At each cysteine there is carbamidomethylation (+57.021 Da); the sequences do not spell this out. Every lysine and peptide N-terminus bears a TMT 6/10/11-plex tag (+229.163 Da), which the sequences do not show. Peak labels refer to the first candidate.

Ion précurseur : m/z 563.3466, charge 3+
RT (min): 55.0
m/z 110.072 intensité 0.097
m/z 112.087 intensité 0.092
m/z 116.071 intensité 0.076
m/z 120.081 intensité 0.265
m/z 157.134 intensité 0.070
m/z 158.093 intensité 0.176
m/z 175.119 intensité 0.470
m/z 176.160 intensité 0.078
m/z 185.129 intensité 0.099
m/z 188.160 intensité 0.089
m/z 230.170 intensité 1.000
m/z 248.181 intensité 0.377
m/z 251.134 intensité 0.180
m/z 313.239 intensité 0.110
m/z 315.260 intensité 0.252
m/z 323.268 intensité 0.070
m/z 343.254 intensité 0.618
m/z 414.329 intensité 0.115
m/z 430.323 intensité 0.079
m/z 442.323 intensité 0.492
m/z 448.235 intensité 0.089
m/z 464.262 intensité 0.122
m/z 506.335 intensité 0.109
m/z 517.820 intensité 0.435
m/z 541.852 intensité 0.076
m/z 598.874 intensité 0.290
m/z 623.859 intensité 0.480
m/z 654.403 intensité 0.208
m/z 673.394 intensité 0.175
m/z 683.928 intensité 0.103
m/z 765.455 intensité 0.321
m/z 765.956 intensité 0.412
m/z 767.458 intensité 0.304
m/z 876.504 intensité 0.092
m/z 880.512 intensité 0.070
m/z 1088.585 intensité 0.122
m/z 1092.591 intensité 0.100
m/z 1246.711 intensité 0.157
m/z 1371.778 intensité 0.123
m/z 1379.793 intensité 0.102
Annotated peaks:
| m/z | ion |
|---|---|
| 112.087 | R-NH3 immonium |
| 120.081 | F immonium |
| 158.093 | y1-NH3 |
| 175.119 | y1 |
| 230.170 | whole tag |
| 315.260 | a1 |
| 343.254 | b1 |
| 414.329 | a2 |
| 442.323 | b2 |
| 506.335 | b5++ |
| 517.820 | y7++ |
| 541.852 | b6++ |
| 598.874 | b7++ |
| 623.859 | y9++ |
| 654.403 | b4 |
| 673.394 | y10++ |
| 683.928 | b9++ |
| 1246.711 | y9 |
Shortlist:
1. LVPDKANLGFR (confidence 99%)
Molecular formula: C72[13C]8H132N18[15N]2O19
Calculated mass: 1687.0187 Da
Precursor error: -0.4 ppm
Cleavages seen: 8 of 10

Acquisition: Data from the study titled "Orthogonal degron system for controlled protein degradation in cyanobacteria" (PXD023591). Sample: Synechococcus elongatus PCC 7942 = FACHB-805. Proteins were subjected to digestion with trypsin.